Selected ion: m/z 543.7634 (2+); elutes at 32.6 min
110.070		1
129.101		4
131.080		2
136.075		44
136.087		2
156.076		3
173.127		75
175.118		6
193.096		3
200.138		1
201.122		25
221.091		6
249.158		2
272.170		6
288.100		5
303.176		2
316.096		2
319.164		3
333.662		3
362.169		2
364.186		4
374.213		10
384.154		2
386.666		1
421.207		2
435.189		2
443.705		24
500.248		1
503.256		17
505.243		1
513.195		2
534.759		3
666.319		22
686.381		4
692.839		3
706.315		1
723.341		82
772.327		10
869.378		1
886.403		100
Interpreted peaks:
  136.075 Imm-Y
  173.127 a2
  175.118 y1
  193.096 int. YG-CO
  201.122 b2
  221.091 int. YG
  303.176 y2
  333.662 y5 2+
  362.169 y6 2+
  364.186 b3
  374.213 y3
  384.154 int. YGY
  421.207 b4
  435.189 y7-NH3 2+
  443.705 y7 2+
  500.248 y8 2+
  503.256 y4
  513.195 int. YGYE
  534.759 p-H2O 2+
  666.319 y5
  706.315 y6-NH3
  723.341 y6
  869.378 y7-NH3
  886.403 y7
Assignment: SLYGYEAQR, probability 99%
Mods: none
Calculated mass: 1085.5142 Da
Mass error: -1.8 ppm
Matched intensity: 90%
Bond coverage: 8 of 8
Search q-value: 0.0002
Order not fixed by the main ion series: none

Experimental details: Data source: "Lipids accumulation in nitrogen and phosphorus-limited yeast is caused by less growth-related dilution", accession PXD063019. Organisms in this study: Yarrowia lipolytica and Rhodotorula toruloides. Protein cleavage by trypsin. Fragmented using HCD.